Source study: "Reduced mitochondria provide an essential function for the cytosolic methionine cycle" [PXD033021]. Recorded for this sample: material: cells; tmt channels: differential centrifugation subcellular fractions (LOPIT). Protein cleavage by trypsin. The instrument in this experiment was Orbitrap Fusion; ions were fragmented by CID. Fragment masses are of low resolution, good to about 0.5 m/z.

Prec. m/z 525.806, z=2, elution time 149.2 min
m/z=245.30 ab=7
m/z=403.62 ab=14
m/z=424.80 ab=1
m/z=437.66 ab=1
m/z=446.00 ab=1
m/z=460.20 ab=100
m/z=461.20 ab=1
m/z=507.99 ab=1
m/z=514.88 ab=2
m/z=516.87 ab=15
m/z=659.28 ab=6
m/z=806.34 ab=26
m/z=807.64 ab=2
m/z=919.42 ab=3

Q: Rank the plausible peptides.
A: [+229.1629]-DVTNFLL
Probability correct: 98%

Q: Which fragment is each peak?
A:
* 245.30 = y2
* 659.28 = b4
* 806.34 = b5
* 919.42 = b6
* 516.87 = precursor-H2O++

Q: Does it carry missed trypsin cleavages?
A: No, none.

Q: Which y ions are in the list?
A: y2.